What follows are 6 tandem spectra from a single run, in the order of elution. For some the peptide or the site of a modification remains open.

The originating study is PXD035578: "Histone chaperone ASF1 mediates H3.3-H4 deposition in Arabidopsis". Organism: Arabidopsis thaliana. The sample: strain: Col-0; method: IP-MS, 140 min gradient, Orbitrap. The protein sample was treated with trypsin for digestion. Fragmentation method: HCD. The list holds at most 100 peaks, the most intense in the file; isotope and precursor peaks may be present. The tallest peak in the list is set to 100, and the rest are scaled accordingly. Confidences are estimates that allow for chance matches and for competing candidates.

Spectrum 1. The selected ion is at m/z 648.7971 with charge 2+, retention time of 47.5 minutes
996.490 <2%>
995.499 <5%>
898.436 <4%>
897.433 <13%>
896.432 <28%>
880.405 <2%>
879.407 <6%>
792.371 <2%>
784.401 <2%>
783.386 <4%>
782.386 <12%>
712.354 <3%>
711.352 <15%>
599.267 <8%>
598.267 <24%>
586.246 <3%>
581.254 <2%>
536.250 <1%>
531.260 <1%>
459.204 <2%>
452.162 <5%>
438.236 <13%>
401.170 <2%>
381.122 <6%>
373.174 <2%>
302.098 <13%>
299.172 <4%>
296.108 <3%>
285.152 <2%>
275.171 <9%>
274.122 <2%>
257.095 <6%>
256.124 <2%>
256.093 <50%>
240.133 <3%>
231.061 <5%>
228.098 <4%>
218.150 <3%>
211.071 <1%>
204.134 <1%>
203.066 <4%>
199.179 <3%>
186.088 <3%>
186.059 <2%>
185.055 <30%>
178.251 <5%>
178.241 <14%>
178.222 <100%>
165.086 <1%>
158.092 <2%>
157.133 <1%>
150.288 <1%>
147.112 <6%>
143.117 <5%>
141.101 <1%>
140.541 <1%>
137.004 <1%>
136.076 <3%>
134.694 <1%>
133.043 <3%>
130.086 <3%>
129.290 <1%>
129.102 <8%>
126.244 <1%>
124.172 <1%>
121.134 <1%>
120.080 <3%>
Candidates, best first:
1) (+27.99)-DSAVNAIC(+57.02)YGAK (confidence 45%)
2) DS(+27.99)AVNAIC(+57.02)YGAK (confidence 40%)
Too few site-determining ions to place the modification firmly.
Ions assigned, assuming the first: 896.432 y8, 598.267 y5, 711.352 y6, 897.433 y8 iso1, 302.098 b3, 438.236 y4, 782.386 y7, 275.171 y3, 599.267 y5 iso1, 129.102 y1-H2O, 381.122 int C(+57.02)YG, 147.112 y1, 879.407 y8-NH3, 231.061 b2, 452.162 int C(+57.02)YGA, 995.499 y9, 299.172 int NAI, 898.436 y8 iso2, 203.066 a2, 783.386 y7 iso1, 712.354 y6 iso1, 136.076 imm(Y), 130.086 y1-NH3, 218.150 y2, 133.043 imm(C(cam)), 586.246 b6, 459.204 int NAIC(+57.02), 373.174 a4, 401.170 b4, 880.405 y8-NH3 iso1

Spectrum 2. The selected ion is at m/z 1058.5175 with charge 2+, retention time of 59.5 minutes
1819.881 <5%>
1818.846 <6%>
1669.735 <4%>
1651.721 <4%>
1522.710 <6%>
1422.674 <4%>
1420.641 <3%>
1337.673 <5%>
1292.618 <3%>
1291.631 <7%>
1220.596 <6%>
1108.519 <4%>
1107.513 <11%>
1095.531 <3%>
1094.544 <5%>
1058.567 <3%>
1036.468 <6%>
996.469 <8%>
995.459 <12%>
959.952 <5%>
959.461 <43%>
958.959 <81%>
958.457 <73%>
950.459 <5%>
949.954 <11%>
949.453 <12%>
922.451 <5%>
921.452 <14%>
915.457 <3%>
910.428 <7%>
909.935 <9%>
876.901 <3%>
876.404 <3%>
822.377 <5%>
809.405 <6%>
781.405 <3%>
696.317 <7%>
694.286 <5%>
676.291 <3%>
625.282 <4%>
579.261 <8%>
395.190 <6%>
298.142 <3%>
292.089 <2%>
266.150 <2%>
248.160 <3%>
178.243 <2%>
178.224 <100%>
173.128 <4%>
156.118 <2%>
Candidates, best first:
1) TVPPAETEAIADVKDSDETK (confidence 99%)
Mods: none; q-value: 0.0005
Ions assigned: 958.959 y18++ iso1, 958.457 y18++, 959.461 y18++ iso2, 921.452 y8, 949.453 y18-H2O++, 1107.513 y10, 949.954 y18-H2O++ iso1, 909.935 y17++, 579.261 y5, 1291.631 y12, 1036.468 y9, 395.190 int PPAE, 1220.596 y11, 1818.846 y17, 694.286 y6, 950.459 y18-H2O++ iso2, 922.451 y8 iso1, 822.377 y7, 625.282 int PPAETE, 1108.519 y10 iso1, 173.128 a2, 248.160 y2, 266.150 int PPA

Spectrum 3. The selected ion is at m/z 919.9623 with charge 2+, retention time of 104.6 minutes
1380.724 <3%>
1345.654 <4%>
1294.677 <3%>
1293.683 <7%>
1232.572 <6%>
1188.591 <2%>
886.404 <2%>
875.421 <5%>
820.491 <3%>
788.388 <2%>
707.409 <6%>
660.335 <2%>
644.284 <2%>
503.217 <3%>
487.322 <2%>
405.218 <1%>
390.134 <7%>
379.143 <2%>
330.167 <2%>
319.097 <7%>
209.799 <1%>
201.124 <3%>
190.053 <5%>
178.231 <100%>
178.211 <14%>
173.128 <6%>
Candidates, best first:
1) SIEESPDGGFIGYLQVK (confidence 90%)
Mods: none; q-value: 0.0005
Ions assigned: 1293.683 y12, 173.128 a2, 707.409 y6, 1294.677 y12 iso1, 820.491 y7, 1380.724 y13, 201.124 b2, 487.322 y4, 330.167 b3

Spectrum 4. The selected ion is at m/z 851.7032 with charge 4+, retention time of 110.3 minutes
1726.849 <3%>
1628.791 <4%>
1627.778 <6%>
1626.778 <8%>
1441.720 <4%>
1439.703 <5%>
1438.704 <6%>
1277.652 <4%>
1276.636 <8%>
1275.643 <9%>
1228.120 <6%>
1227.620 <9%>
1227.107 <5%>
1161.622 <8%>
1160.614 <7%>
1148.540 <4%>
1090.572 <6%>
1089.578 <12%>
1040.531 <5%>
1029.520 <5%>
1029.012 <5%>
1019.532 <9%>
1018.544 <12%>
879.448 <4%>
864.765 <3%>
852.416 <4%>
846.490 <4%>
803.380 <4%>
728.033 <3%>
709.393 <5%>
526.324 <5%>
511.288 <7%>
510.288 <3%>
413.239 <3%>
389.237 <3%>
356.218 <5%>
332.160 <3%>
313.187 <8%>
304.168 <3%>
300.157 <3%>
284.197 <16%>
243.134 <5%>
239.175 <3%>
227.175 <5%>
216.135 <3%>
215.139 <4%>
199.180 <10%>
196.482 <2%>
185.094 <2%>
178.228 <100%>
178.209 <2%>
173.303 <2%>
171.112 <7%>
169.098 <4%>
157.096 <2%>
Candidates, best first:
1) GLLLELPSKPTPTPAYVSTYDAAGDEVTKLEK (confidence 90%)
Mods: none; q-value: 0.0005
Ions assigned: 284.197 b3, 1089.578 y10, 1018.544 y9, 1275.643 y12, 1626.778 y15, 1276.636 y12 iso1, 1161.622 y11 iso1, 313.187 int PSK, 1160.614 y11, 171.112 b2, 511.288 int PSKPT, 1627.778 y15 iso1, 1090.572 y10 iso1, 1438.704 y13, 356.218 int LLE, 1029.012 y19++, 526.324 b5, 1029.520 y19++ iso1, 1227.107 y23++, 1439.703 y13 iso1, 1628.791 y15 iso2, 846.490 y7, 300.157 int TPT, 389.237 y3, 332.160 int PAY

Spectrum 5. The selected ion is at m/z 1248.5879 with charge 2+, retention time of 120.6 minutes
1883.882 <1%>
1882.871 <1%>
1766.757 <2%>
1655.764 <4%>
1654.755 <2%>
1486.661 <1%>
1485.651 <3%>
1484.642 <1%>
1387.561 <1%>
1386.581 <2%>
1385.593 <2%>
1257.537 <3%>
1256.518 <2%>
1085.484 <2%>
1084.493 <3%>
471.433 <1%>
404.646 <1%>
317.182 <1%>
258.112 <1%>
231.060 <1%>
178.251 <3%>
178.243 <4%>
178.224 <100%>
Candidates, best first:
1) LGEQWVQGLVEGDYSNLSSEER selected as M+1 (confidence 55%)
Ions assigned: 1655.764 y15 iso1, 1485.651 y13 iso1, 1084.493 y9, 1654.755 y15, 1256.518 y11, 1385.593 y12, 1484.642 y13, 1486.661 y13 iso2

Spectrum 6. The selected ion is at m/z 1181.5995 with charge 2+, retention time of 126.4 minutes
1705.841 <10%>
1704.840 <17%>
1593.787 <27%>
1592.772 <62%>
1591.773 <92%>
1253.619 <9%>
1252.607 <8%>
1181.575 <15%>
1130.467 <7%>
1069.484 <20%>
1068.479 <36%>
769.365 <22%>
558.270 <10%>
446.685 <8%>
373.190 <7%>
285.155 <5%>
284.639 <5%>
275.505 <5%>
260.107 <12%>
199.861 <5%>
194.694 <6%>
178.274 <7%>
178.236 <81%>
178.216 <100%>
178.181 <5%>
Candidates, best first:
1) VC(+57.02)IQGVIPEIAIPSDTGC(+57.02)LYR selected as M+1 (confidence 90%)
Mods: carbamidomethylation on C2 and carbamidomethylation on C18; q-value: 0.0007
Ions assigned: 1591.773 y14, 1592.772 y14 iso1, 1068.479 y9, 1593.787 y14 iso2, 769.365 y6, 1069.484 y9 iso1, 1704.840 y15, 260.107 b2, 558.270 b5, 1705.841 y15 iso1, 1253.619 y11 iso1, 1252.607 y11, 373.190 b3, 285.155 int QGV